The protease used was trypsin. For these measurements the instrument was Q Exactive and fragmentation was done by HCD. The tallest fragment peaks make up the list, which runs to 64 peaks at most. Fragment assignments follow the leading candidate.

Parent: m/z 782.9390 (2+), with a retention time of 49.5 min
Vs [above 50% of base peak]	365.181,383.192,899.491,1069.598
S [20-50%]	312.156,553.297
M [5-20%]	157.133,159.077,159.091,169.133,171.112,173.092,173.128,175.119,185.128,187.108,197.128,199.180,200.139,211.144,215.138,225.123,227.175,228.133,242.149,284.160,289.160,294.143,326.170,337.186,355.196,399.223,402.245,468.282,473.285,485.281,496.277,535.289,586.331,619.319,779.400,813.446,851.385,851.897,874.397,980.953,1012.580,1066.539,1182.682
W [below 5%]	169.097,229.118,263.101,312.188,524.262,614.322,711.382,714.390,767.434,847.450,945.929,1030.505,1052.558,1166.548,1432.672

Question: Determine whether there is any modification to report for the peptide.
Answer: Yes, as follows: cyclisation to pyroglutamate on the N-terminus.

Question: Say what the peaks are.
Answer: 175.12 [y1], 289.16 [y2], 402.25 [y3], 473.29 [y4], 899.49 [y8], 1012.58 [y9], 1069.60 [y10], 1182.68 [y11], 225.12 [b2], 312.16 [b3], 383.19 [b4], 496.28 [b5], 553.30 [b6], 767.43 [y7-NH3], 294.14 [b3-H2O], 365.18 [b4-H2O], 535.29 [b6-H2O], 197.13 [a2], 284.16 [a3], 355.20 [a4], 468.28 [a5], 157.13 [int. AL-CO], 159.08 [int. SA], 171.11 [int. LG], 185.13 [int. AL], 200.14 [int. IN-CO], 215.14 [int. TL], 228.13 [int. IN], 229.12 [int. LD], 242.15 [int. ALG], 312.19 [int. PTL], 326.17 [int. LDP], 399.22 [int. LGLD]

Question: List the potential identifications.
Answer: [Gln->pyro-Glu]-QLSALGLDPTLAINR
Reliability: secure, 99%